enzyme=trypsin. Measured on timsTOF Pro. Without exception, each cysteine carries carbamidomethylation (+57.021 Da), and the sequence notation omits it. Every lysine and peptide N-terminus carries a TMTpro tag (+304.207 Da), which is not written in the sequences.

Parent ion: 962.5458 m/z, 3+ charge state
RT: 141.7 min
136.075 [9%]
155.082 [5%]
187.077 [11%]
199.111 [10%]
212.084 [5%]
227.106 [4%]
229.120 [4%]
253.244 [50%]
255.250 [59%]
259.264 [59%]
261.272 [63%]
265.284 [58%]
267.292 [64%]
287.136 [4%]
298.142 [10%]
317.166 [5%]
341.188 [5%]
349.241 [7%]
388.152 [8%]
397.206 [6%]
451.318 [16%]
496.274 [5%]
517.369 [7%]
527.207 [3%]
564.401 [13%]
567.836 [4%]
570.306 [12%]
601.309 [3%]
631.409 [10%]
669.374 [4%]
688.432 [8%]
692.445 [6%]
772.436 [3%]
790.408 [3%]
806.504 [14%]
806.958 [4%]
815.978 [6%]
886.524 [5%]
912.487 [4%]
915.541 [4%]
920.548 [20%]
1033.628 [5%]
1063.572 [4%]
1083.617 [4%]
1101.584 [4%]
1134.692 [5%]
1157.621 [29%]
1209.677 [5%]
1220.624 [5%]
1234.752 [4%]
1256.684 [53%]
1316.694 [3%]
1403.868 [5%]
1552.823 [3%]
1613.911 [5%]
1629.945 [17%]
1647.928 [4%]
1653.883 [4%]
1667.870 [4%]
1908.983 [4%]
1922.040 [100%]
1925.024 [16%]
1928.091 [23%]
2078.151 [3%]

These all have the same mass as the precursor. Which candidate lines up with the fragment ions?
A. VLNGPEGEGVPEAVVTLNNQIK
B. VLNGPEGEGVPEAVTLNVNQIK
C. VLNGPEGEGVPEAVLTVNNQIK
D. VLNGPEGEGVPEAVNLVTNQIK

VLNGPEGEGVPEAVVTLNNQIK (A). A count of matched b and y ions gives 14 for A, 10 for B, 11 for C and 10 for D.

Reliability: high
Fragment annotation:
internal PEA: 298.142
internal VPEA: 397.206
y1: 451.318
internal PEAVV: 496.274
b2: 517.369
y2: 564.401
y7²⁺: 567.836
b3: 631.409
b4: 688.432
y4: 806.504
y12-NH3²⁺: 806.958
y5: 920.548
y6: 1033.628
y7: 1134.692
b9: 1157.621
b10: 1256.684
y10: 1403.868
y12: 1629.945